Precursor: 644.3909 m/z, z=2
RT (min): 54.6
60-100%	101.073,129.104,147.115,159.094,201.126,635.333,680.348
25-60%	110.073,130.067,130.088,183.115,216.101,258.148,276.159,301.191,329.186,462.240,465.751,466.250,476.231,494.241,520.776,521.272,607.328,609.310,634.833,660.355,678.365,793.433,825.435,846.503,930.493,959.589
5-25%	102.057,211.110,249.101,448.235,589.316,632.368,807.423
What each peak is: 102.057: E immonium, 129.104: y_1-18, 130.088: y_1-17, 147.115: y_1, 216.101: b_3, 301.191: a_4, 329.186: b_4, 632.368: y_6, 846.503: y_8, 959.589: y_9
Proposed sequence: SGAIITIGEVSLK (prob. 90%)
Chemical formula: C57H102N14O19 | Error: +17.6 ppm | Explained intensity: 28% | Bonds covered: 5 of 12 | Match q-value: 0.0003 | Source protein: Uncharacterized protein (KII88_04475, A0AB35FZ62) | Protein positions: 235-247 | Species: Leuconostoc gelidum | Neutral mass: 1286.767 Da | Stretches of unproven order: S1-A3, T6-I7, G8-L12

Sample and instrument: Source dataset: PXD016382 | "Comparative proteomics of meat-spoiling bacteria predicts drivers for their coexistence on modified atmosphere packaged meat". Conditions of this sample: material: bacterial cells; medium: meat simulation medium; time: exponential growth phase. For digestion, trypsin was used. The instrument in this experiment was Q Exactive HF-X; ions were fragmented by HCD.